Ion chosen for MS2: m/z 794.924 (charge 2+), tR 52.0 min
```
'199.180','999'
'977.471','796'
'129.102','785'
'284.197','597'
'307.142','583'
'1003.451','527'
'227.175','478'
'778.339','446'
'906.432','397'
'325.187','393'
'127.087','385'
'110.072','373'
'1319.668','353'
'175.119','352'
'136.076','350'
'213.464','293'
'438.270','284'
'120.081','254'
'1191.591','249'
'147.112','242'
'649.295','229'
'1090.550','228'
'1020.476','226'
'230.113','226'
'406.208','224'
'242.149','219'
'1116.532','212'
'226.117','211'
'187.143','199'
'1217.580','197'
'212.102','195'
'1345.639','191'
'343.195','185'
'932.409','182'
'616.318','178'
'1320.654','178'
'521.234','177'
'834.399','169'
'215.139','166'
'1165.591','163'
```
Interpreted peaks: none
Top hit: none found
Measured neutral mass: 1587.833 Da

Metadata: Species: Dreissena polymorpha. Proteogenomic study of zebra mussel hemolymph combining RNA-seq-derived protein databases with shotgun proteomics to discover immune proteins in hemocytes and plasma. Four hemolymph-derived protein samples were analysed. Digestion of the proteins employed trypsin. Spectrometer: Q Exactive.